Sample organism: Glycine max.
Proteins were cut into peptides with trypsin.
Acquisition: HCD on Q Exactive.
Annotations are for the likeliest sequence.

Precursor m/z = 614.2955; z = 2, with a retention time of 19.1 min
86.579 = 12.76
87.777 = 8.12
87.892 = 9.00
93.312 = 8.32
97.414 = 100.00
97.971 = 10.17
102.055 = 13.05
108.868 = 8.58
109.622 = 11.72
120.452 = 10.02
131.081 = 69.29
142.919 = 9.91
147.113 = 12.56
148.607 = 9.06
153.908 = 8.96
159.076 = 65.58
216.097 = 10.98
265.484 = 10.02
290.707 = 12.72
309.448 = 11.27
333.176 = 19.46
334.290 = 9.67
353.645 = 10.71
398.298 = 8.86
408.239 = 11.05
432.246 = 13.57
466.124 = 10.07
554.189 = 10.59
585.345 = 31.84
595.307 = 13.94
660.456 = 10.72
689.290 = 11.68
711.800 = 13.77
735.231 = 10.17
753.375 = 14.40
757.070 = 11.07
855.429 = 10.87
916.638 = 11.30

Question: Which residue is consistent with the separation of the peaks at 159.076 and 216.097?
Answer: They sit 57.021 apart, and that matches glycine (G) (residue mass 57.021).

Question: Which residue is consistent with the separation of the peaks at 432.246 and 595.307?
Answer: Measured gap 163.061 versus residue mass 163.063: a match to tyrosine (Y).

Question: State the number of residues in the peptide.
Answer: 13 amino acid residues.

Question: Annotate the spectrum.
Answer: 102.06 [immonium E], 131.08 [a2], 147.11 [y1], 159.08 [b2], 216.10 [b3], 333.18 [y3], 432.25 [y4], 595.31 [y5], 753.38 [y7]

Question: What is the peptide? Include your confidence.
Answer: SAGGTTASYVGEK 0.99

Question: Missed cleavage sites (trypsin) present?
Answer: Missed cleavages: none.

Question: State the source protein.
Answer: Seed biotin-containing protein SBP65 (SBP65, Q39846), residues 322 to 334 (other genes whose proteins hold it: 1).

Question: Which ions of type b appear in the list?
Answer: b2 and b3.